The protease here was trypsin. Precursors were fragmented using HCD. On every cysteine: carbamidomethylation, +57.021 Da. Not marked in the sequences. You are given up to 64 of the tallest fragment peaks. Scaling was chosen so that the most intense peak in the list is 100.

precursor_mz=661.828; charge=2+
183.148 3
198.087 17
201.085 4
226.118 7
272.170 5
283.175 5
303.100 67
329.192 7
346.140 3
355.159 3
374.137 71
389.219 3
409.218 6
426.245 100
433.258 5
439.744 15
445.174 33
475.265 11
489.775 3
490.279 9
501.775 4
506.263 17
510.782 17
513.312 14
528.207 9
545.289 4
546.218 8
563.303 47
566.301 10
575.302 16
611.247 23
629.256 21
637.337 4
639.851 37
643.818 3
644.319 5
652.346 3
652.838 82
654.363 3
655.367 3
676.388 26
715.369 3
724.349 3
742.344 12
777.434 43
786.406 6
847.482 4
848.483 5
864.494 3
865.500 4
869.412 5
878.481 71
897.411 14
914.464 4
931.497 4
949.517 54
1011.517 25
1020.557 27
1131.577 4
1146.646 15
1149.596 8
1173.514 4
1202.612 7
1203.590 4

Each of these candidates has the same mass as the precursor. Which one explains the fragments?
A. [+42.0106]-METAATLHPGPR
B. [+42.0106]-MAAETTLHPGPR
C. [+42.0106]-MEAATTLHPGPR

The answer is C. Looking at matched b and y ions, we get 15 for A, 14 for B and 20 for C.

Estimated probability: 0.99
What each peak is: {"201.085": "internal EA", "272.170": "y2", "303.100": "b2", "329.192": "y3", "346.140": "a3", "374.137": "b3", "389.219": "y7^2", "409.218": "y4-17", "426.245": "y4", "439.744": "y8^2", "445.174": "b4", "475.265": "y9^2", "501.775": "y10-18^2", "510.782": "y10^2", "528.207": "b5-18", "546.218": "b5", "563.303": "y5", "566.301": "y11-18^2", "575.302": "y11^2", "629.256": "b6-18", "676.388": "y6", "742.344": "b7-18", "777.434": "y7", "869.412": "a8", "878.481": "y8", "897.411": "b8", "949.517": "y9", "1020.557": "y10", "1131.577": "y11-18", "1149.596": "y11"}